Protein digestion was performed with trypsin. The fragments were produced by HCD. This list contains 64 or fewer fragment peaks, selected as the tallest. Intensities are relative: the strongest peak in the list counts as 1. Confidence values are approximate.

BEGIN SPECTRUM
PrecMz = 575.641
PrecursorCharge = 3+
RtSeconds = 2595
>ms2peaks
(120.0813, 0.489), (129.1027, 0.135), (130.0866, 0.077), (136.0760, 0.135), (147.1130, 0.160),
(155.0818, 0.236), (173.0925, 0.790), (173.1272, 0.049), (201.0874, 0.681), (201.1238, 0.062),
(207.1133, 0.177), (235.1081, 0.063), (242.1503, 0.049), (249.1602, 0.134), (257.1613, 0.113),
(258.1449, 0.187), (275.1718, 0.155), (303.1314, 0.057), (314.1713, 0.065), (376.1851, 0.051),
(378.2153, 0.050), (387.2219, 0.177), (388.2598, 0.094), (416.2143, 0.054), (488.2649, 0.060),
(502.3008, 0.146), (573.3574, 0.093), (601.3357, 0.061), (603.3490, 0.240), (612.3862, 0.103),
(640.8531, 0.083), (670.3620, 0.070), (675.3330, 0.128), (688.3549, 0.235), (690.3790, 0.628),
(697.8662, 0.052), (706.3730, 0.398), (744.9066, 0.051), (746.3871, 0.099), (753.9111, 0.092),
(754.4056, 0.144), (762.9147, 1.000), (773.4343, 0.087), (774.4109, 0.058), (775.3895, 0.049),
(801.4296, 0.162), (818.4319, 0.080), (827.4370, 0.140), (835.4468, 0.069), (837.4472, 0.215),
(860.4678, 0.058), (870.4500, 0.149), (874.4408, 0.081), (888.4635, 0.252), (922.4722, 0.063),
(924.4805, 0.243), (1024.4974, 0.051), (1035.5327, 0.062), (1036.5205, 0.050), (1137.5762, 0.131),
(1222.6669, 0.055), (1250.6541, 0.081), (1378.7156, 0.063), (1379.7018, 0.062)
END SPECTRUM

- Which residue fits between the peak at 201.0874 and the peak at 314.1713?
  Gap of 113.0839 observed, consistent with residue mass 113.0841 for leucine or isoleucine (L/I).

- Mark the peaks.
  y(1)	147.1130
y(2)	275.1718
y(3)	388.2598
y(4)	502.3008
y(5)	603.3490
y(6)	690.3790
y(7)	837.4472
y(8)	924.4805
y(11)²⁺	640.8531
y(12)²⁺	706.3730
y(13)²⁺	762.9147
y(14)²⁺	827.4370
b(2)	201.0874
b(3)	314.1713
b(7)	801.4296
b(8)	888.4635
b(9)	1035.5327
y(1)-H2O	129.1027
y(1)-NH3	130.0866
y(2)-H2O	257.1613
y(2)-NH3	258.1449
y(12)-NH3²⁺	697.8662
y(13)-H2O²⁺	753.9111
y(13)-NH3²⁺	754.4056
y(14)-H2O²⁺	818.4319
b(8)-H2O	870.4500
a(2)	173.0925
a(7)	773.4343
a(8)	860.4678
SL-CO internal	173.1272
SL internal	201.1238
SF-CO internal	207.1133
SF internal	235.1081
LQ internal	242.1503
STN internal	303.1314
STNL internal	416.2143
IMRS internal	488.2649
F immonium	120.0813

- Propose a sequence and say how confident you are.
  AEIMRSLSFSTNLQK [0.99]

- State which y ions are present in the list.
  y1, y2, y3, y4, y5, y6, y7, y8, y11, y12, y13 and y14.